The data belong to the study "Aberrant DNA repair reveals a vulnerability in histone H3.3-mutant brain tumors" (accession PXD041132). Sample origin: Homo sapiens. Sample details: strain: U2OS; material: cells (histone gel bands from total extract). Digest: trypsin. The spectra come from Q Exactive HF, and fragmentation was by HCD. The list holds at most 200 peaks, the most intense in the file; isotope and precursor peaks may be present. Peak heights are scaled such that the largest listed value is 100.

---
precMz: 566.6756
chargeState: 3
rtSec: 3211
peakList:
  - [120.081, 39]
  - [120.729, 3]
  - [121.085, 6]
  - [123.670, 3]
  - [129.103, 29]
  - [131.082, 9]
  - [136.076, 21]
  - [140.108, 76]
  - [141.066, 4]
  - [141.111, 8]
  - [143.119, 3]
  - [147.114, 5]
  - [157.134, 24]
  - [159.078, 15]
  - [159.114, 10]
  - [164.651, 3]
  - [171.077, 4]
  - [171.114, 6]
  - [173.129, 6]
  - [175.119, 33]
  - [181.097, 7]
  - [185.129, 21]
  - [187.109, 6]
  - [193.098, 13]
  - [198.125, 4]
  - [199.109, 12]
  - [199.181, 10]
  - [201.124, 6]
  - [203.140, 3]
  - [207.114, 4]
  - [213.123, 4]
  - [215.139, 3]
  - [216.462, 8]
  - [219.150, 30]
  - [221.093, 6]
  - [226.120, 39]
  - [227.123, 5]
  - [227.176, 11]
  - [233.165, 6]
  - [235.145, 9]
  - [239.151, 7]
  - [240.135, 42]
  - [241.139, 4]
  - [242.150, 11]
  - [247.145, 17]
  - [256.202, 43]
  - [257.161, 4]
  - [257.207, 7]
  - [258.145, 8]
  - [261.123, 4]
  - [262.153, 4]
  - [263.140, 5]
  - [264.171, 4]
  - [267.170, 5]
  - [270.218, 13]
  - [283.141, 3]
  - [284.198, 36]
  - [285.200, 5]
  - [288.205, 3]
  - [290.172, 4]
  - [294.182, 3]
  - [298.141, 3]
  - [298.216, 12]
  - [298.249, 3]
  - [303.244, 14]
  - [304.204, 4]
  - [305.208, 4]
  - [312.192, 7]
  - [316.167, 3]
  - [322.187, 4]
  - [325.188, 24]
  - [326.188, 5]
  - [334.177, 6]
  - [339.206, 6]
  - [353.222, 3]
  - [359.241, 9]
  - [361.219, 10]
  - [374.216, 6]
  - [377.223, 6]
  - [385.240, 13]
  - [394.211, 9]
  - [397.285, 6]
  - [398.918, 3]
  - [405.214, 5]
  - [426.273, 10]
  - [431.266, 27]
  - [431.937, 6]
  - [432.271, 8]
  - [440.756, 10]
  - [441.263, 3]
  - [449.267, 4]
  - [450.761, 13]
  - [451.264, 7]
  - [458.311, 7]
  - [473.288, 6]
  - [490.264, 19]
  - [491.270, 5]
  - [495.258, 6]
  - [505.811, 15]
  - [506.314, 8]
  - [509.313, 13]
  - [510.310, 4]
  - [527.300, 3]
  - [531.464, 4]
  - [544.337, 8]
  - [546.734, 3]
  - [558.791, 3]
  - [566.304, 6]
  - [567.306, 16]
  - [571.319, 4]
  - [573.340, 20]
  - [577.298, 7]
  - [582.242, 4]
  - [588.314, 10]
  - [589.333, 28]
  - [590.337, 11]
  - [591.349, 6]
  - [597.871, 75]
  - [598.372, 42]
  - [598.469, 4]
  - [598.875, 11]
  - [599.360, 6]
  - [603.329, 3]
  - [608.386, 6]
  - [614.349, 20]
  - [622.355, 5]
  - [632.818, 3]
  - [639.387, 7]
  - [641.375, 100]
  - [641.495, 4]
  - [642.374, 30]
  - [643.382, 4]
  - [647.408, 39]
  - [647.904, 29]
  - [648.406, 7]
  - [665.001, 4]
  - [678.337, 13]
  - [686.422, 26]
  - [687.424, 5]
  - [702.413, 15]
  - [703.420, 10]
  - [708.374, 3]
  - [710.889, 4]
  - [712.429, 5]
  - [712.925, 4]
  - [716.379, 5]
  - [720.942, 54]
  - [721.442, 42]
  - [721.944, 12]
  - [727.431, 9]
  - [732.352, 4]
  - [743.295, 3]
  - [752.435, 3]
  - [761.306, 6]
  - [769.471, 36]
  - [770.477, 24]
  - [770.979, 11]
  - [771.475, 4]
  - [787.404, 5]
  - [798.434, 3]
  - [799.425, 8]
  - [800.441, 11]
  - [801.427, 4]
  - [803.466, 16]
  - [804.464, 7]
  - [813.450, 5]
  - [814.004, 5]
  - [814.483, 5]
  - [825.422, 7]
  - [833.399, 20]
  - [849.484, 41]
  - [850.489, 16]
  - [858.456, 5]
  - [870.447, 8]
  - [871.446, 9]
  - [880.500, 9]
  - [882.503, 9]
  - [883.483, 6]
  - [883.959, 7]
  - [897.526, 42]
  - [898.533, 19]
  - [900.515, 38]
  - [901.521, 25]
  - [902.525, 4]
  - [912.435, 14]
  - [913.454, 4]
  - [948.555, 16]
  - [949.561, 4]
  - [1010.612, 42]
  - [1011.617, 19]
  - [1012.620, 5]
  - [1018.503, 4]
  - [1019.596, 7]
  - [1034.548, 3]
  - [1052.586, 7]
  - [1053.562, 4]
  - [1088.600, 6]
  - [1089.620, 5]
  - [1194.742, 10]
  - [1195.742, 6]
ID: ASVFVK[Propionyl]LQKPNAAIR
Conf.: 0.90
Competing matches: nothing close
Chemical formula: C78H132N22O20; Monoisotopic mass: 1696.9988 Da; Residues the ladder does not order: A1-S2, P10-A12
Peak labels: 120.081 immonium F, 121.085 immonium F M+1, 131.082 a2, 141.066 b2-H2O, 159.078 b2, 175.119 y1, 240.135 b3-H2O, 241.139 b3-H2O M+1, 258.145 b3, 283.141 int(PNA), 288.205 y2, 316.167 int(SVF-H2O), 334.177 int(SVF), 359.241 y3, 377.223 a4, 385.240 y7 2+, 397.285 int(VK[Propionyl]L), 405.214 b4, 426.273 int(K[Propionyl]LQ), 431.266 int(FVK[Propionyl]), 432.271 int(FVK[Propionyl]) M+1, 440.756 y8-NH3 2+, 441.263 y8-NH3 2+ M+1, 449.267 y8 2+, 505.811 y9 2+, 506.314 y9 2+ M+1, 527.300 y5-NH3, 597.871 y10 2+, 598.372 y10 2+ M+1, 598.875 y10 2+ M+2, 641.375 y6, 642.374 y6 M+1, 643.382 y6 M+2, 647.408 y11 2+, 647.904 y11 2+ M+1, 648.406 y11 2+ M+2, 712.429 y12-NH3 2+, 712.925 y12-NH3 2+ M+1, 720.942 y12 2+, 721.442 y12 2+ M+1, 721.944 y12 2+ M+2, 752.435 y7-NH3, 769.471 y7, 770.477 y7 M+1, 771.475 y7 M+2, 880.500 y8-NH3, 897.526 y8, 898.533 y8 M+1, 1010.612 y9, 1011.617 y9 M+1, 1012.620 y9 M+2, 1194.742 y10, 1195.742 y10 M+1